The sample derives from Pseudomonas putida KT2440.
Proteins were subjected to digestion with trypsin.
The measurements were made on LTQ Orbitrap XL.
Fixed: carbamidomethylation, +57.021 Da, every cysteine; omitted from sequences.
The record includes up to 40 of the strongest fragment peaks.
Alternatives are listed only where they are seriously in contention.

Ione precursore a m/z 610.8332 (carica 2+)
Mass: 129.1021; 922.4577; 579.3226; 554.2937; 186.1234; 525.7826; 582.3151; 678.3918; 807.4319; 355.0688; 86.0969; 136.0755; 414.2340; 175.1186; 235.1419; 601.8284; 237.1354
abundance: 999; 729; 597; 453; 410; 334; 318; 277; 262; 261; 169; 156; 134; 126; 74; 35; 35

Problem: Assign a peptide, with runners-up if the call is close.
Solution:
* LGKDEVGYALR - 99%

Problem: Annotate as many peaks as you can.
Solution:
86.0969 immonium L/I
136.0755 immonium Y
175.1186 y1
186.1234 GK internal
414.2340 b4
525.7826 y9^2+
554.2937 y10^2+
579.3226 y5
601.8284 precursor-H2O^2+
678.3918 y6
807.4319 y7
922.4577 y8

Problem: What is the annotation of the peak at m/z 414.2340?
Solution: m/z 414.2340 is assigned as b4, that is, the first 4 residues (LGKD), charge 1+.

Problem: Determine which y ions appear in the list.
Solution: y1, y5, y6, y7, y8, y9 and y10.

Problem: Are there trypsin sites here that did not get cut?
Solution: Cleavage was missed after K3, for a total of 1.

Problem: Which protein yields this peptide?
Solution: hydroxymethylpyrimidine kinase (thiD, Q88DP2), residues 120 to 130.